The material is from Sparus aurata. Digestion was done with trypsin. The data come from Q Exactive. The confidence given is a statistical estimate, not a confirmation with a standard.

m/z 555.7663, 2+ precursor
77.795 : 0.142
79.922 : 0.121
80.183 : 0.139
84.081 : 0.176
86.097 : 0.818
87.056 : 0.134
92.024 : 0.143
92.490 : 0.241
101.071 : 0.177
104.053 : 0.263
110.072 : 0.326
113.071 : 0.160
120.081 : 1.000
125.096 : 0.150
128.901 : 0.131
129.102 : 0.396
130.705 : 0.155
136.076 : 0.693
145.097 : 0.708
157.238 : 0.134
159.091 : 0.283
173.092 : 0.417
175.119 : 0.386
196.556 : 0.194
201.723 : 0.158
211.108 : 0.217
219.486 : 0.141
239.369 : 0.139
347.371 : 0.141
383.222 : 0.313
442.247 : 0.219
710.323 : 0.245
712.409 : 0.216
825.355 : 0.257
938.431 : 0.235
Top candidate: TALDMEQFR (near certain, 99%)
Mods: none; Chemical formula: C47H75N13O16S; Precursor error: +0.5 ppm; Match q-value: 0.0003; Protein match: Peroxisomal carnitine O-octanoyltransferase (CROT, A0A671UQM5); Protein positions: 152-160; Taxon: Sparus aurata; Observed mass: 1109.518 Da
Peak identities: 86.097 is imm(L/I) | 101.071 is imm(Q) | 104.053 is imm(M) | 120.081 is imm(F) | 145.097 is a2 | 173.092 is b2 | 175.119 is y1 | 710.323 is y5 | 825.355 is y6 | 938.431 is y7